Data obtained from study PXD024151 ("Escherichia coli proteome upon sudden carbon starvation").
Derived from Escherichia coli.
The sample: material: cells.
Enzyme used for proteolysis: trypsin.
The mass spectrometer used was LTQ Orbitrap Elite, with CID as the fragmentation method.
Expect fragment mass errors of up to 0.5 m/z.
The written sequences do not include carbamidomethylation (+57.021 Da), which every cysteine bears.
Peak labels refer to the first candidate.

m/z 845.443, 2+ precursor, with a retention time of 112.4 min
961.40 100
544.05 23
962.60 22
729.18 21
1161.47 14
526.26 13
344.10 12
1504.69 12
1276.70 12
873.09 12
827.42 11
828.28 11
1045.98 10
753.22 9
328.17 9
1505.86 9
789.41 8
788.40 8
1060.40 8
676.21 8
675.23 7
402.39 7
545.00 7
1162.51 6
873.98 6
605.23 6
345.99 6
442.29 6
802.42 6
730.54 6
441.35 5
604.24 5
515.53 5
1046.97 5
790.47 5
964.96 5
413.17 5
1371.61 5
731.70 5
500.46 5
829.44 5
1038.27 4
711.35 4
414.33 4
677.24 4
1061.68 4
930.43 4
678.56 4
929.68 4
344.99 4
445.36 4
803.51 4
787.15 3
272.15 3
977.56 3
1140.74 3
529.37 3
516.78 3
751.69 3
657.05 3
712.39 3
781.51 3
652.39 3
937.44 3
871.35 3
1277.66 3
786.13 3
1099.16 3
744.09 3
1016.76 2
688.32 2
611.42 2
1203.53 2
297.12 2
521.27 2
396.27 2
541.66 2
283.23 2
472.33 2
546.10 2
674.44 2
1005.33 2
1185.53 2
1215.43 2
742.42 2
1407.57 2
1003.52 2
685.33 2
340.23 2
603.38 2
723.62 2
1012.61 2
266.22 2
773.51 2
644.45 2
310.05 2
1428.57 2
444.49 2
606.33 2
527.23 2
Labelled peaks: [(521.27, "y5"), (652.39, "y6"), (961.40, "y9"), (1060.40, "y10"), (1161.47, "y11"), (1276.70, "y12"), (1407.57, "y13"), (1504.69, "y14"), (753.22, "y14 2+"), (283.23, "b3"), (729.18, "b7"), (1371.61, "b13"), (711.35, "b7-H2O"), (962.60, "y9 M+1"), (1162.51, "y11 M+1"), (1277.66, "y12 M+1"), (1505.86, "y14 M+1")]
Sequence: GKPMDTVPLVMMAATK (confidence 99%)
Monoisotopic mass: 1688.8664 Da
Intensity explained: 38%
Backbone bonds with an ion: 9 of 15
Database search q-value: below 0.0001
Source protein: L-arabinose-binding periplasmic protein (araF, P02924)
Stretches of unproven order: G1-K2, P8-V10, M12-A13, A14-K16